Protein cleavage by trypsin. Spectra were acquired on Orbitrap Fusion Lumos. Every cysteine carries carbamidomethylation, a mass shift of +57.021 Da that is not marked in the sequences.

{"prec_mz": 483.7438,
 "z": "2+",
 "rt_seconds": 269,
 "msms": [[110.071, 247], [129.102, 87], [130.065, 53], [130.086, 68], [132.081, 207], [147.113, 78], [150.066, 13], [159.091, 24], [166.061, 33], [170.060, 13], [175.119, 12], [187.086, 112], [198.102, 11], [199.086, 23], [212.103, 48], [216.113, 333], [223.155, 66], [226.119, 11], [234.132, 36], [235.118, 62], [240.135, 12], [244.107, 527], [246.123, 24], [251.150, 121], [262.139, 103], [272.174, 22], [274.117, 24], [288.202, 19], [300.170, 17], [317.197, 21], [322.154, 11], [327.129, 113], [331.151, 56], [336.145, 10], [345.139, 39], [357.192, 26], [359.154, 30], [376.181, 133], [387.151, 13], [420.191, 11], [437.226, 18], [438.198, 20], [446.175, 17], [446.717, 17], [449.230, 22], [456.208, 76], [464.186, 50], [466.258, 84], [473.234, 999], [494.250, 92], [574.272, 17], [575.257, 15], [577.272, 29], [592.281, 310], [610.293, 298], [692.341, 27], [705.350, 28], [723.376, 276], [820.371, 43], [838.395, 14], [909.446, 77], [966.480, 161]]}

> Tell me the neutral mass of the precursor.
965.473 Da [(m/z − 1.00728) × 2].

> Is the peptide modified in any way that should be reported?
The answer is no.

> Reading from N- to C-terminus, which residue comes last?
Lysine (K)

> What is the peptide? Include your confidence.
#1 GWLHPNDK | 99%

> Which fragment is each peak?
y1+ +K 147.113 | y2+ +D 262.139 | y3+ +N 376.181 | y4+ +P 473.234 | y5+ +H 610.293 | y6+ +L 723.376 | b2+ +GW 244.107 | b3+ +L 357.192 | b4+ +H 494.250 | b6+ +PN 705.350 | b7+ +D 820.371 | y1-H2O+ 129.102 | y1-NH3+ 130.086 | y3-NH3+ 359.154 | y4-NH3+ 456.208 | y5-H2O+ 592.281 | y7-NH3++ 446.717 | a2+ 216.113 | a4+ 466.258 | precursor+ 966.480 | int PN 212.103 | int LH-CO 223.155 | int HP 235.118 | int LH 251.150 | int WL-CO 272.174 | int WL 300.170 | int PND 327.129 | int WLH 437.226 | int HPND 464.186 | imm(H) 110.071 | imm(W) 159.091